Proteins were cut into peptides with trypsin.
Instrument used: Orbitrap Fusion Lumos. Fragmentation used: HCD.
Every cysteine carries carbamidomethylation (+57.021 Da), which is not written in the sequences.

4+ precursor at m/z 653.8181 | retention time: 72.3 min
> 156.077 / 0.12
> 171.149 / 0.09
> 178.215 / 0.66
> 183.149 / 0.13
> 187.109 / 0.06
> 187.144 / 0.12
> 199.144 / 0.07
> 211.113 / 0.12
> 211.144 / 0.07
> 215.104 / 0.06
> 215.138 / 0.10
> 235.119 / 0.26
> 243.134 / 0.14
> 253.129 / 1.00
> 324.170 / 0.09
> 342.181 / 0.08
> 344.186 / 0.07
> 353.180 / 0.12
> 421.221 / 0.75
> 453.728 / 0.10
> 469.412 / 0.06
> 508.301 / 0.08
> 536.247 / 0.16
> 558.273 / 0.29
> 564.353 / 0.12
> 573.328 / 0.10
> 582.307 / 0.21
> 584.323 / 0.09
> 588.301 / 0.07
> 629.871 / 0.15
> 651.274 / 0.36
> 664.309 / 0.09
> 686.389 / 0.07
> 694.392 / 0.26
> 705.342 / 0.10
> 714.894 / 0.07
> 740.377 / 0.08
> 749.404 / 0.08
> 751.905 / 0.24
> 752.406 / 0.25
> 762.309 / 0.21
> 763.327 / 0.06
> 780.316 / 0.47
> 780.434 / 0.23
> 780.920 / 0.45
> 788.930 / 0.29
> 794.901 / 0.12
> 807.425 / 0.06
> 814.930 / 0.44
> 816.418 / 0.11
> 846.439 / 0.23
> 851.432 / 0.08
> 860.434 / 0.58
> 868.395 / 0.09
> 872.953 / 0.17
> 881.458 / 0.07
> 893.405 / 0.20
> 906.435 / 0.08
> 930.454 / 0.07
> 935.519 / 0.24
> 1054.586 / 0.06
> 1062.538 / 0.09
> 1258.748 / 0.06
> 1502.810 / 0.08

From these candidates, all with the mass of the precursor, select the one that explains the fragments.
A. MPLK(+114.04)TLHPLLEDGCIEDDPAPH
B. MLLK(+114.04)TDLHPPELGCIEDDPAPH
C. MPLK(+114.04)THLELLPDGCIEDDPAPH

Candidate A.

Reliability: 0.99
Interpreted peaks: 156.08 y1 | 183.15 int(PL-CO) | 187.14 int(TL-CO) | 211.11 y4++ | 211.14 int(PL) | 215.14 int(TL) | 235.12 y2-H2O | 243.13 int(LE) | 253.13 y2 | 324.17 y3 | 342.18 b3 | 421.22 y4 | 536.25 y5 | 573.33 b9++ | 584.32 b4 | 629.87 b10++ | 651.27 y6 | 694.39 b11++ | 751.91 b12++ | 752.41 b12++ isotope | 762.31 y7-H2O | 780.32 y7 | 851.43 b14-H2O++ | 860.43 b14++ | 893.41 y8 | 935.52 b7 | 1258.75 b10 | 1502.81 b12